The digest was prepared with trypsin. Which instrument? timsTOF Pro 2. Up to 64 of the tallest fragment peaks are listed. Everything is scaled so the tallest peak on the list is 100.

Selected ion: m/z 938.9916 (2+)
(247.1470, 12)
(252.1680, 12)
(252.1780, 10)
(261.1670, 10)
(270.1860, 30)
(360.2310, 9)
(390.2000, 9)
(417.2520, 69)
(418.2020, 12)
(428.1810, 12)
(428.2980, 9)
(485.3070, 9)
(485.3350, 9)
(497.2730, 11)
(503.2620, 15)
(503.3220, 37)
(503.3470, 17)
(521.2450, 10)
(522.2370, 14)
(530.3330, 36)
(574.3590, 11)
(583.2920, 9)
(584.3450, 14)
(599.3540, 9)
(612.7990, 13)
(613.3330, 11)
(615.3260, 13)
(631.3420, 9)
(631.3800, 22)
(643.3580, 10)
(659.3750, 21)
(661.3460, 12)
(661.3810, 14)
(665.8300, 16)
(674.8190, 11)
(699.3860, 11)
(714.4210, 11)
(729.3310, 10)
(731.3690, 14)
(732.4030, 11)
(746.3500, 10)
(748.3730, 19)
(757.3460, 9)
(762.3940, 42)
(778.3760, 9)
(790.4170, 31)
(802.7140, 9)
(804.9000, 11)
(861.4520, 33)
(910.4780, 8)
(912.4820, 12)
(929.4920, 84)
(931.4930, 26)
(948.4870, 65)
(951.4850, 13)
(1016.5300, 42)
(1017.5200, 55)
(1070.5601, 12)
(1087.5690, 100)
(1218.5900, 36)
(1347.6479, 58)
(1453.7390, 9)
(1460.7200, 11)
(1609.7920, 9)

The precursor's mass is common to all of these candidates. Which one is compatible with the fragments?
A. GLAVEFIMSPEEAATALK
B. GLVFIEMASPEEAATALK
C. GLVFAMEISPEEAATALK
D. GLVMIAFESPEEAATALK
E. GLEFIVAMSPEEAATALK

Choose B, GLVFIEMASPEEAATALK. The counts of b and y ions that match are 7 for A, 16 for B, 11 for C, 9 for D and 9 for E.

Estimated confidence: near certain, 99%
Matched peaks: [(503.3220, "y5"), (574.3590, "y6"), (929.4920, "y9"), (1016.5300, "y10"), (1087.5690, "y11"), (1218.5900, "y12"), (1347.6479, "y13"), (1460.7200, "y14"), (910.4780, "y17 2+"), (270.1860, "b3"), (417.2520, "b4"), (530.3330, "b5"), (659.3750, "b6"), (790.4170, "b7"), (861.4520, "b8"), (948.4870, "b9"), (485.3070, "y5-H2O"), (912.4820, "y9-NH3"), (252.1680, "b3-H2O"), (631.3800, "a6"), (360.2310, "int LVF"), (390.2000, "int FIE"), (521.2450, "int FIEM")]